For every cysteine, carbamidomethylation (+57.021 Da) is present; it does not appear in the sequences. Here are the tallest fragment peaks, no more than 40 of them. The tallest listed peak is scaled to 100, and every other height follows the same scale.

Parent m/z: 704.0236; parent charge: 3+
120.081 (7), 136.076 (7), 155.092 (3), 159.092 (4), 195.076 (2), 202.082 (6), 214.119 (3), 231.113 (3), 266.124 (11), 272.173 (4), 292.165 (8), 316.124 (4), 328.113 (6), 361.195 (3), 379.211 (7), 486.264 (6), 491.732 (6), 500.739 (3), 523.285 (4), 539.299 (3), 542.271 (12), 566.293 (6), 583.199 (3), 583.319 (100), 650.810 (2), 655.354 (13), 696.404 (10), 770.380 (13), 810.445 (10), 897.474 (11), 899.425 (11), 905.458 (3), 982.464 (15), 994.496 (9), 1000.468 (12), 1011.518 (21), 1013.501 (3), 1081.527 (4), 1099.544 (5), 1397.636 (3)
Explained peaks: y5 583.319; y9 1011.518; b8-18 982.464; b5 655.354; b6 770.380; b8 1000.468; b4 542.271; y8 897.474; b2 266.124; b7 899.425; y7 810.445; y6 696.404; y9-17 994.496; y5(2+) 292.165; b3 379.211; imm. Y 136.076; y5-17 566.293; b8-18(2+) 491.732; y4 486.264; int. NS 202.082; b9 1099.544; b9-18 1081.527; int. NSN 316.124; b8(2+) 500.739; int. VN 214.119; b12-17 1397.636; b3-18 361.195; b11(2+) 650.810
Plausible peptides:
- HQLYIDETVNSNIPTN(-nh3)LR (prob. 70%)

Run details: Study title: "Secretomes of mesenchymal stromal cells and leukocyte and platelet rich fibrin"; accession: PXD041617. Taxon: Homo sapiens. Experimental condition: material: L-PRF conditioned medium; extract: conditioned medium, 3 kDa ultrafiltration. Enzyme: trypsin. Instrument = LTQ Orbitrap Elite; fragmentation = HCD.